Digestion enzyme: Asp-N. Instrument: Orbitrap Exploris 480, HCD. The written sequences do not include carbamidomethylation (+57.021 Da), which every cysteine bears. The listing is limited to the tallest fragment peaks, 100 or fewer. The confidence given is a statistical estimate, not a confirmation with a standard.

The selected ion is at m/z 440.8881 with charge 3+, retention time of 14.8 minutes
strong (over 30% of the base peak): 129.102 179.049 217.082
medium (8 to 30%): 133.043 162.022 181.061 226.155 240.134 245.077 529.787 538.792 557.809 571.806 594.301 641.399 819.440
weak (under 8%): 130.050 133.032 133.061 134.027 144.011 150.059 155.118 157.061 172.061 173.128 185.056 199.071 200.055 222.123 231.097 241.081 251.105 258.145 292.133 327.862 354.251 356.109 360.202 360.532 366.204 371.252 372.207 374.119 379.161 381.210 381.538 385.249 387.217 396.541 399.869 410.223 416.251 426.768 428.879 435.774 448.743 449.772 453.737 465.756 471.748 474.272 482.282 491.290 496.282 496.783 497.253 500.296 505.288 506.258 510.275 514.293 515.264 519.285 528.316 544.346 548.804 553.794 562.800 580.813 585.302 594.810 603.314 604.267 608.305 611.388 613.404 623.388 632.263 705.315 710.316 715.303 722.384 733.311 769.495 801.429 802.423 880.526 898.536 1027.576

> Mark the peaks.
133.043 [Imm-C(cam)], 179.049 [y1], 217.082 [a2], 226.155 [internal KP], 240.134 [internal EK-H2O], 245.077 [b2], 258.145 [internal EK], 292.133 [y2], 354.251 [internal KPK], 356.109 [b3-H2O], 374.119 [b3], 379.161 [y3], 410.223 [y7++], 416.251 [internal KSSL], 465.756 [y8-NH3++], 471.748 [b8++], 474.272 [y8++], 506.258 [b9-H2O++], 515.264 [b9++], 528.316 [internal PKKSS], 529.787 [y9-H2O++], 538.792 [y9++], 562.800 [b10-H2O++], 571.806 [b10++], 603.314 [y10++], 641.399 [internal PKKSSL], 722.384 [y6], 801.429 [y7-H2O], 819.440 [y7]

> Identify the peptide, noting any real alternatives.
{"DEEKPKKSSLC": "firm"}

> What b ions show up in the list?
b2, b3, b8, b9 and b10.